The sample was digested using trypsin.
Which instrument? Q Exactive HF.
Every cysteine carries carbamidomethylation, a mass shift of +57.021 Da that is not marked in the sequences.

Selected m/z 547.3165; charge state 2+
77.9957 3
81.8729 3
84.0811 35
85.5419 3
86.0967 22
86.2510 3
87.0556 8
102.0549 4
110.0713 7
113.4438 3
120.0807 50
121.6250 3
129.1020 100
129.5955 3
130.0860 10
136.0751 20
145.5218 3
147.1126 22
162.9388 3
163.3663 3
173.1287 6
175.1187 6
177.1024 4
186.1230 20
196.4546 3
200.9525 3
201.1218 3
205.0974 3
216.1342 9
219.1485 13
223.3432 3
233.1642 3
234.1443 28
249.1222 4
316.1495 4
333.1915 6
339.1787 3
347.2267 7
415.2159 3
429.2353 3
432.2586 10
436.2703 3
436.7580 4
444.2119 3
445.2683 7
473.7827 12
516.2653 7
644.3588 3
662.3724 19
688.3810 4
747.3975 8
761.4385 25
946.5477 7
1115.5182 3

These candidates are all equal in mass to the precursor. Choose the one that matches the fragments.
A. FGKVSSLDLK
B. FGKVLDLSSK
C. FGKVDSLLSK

(C)
Number of matched b and y ions: 9 for A, 10 for B and 12 for C.

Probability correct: 0.99
Fragment assignments: imm K-NH3 (84.0811) | imm L/I (86.0967) | imm F (120.0807) | y1-H2O (129.1020) | y1-NH3 (130.0860) | y1 (147.1126) | internal SL-CO (173.1287) | a2 (177.1024) | internal GK (186.1230) | internal SL (201.1218) | b2 (205.0974) | y2-H2O (216.1342) | y2 (234.1443) | internal DSL (316.1495) | b3 (333.1915) | y3 (347.2267) | internal VDSL (415.2159) | internal DSLL (429.2353) | b4 (432.2586) | y8-H2O++ (436.2703) | y8-NH3++ (436.7580) | y8++ (445.2683) | y9++ (473.7827) | y6-H2O (644.3588) | y6 (662.3724) | b7 (747.3975) | y7 (761.4385) | y9 (946.5477)